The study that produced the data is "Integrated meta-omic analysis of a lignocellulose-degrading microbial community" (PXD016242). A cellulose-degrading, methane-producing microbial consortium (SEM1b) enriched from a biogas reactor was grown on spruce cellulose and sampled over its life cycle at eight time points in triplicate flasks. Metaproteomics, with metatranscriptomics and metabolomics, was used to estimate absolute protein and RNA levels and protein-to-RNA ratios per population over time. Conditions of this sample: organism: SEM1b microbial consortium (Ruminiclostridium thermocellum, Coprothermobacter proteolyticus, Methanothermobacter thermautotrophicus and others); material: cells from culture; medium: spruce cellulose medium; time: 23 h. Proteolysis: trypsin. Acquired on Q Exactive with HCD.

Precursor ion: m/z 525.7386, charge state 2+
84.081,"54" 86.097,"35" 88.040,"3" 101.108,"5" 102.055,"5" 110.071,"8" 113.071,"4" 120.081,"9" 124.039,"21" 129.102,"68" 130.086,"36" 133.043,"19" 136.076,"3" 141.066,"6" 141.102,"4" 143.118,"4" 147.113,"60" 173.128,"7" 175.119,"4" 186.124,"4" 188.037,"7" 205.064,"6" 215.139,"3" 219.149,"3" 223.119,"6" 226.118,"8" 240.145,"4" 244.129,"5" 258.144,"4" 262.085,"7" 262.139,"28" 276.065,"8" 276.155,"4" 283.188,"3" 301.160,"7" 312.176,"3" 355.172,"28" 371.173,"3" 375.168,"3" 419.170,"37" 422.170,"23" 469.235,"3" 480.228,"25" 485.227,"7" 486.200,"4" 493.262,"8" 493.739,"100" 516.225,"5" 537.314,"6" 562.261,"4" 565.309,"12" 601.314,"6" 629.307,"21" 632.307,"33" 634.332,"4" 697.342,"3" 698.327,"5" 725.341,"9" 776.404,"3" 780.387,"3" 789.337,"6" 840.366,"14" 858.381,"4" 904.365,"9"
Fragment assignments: 84.081 -> Imm-K-NH3; 86.097 -> Imm-L/I; 88.040 -> Imm-D; 101.108 -> Imm-K; 129.102 -> y1-H2O; 130.086 -> y1-NH3; 133.043 -> Imm-C(cam); 147.113 -> y1; 240.145 -> b2-CH4SO; 244.129 -> y2-H2O; 262.139 -> y2; 355.172 -> b3-CH4SO; 371.173 -> internal-PLC[Carbamidomethyl]; 419.170 -> b3; 422.170 -> y3; 486.200 -> internal-DPLC[Carbamidomethyl]; 493.739 -> prec-CH4SO^2; 516.225 -> b4; 565.309 -> b5-CH4SO; 601.314 -> a5; 629.307 -> b5; 632.307 -> y5; 725.341 -> b6-CH4SO; 789.337 -> b6; 840.366 -> b7-CH4SO; 904.365 -> b7
First choice: M[Oxidation]RDPLC[Carbamidomethyl]DK (secure, 99%)
Modifications: oxidation on M1 and carbamidomethylation on C6 | Chemical formula: C41H71N13O15S2 | Calculated monoisotopic mass: 1049.4634 Da | Precursor mass error: -0.7 ppm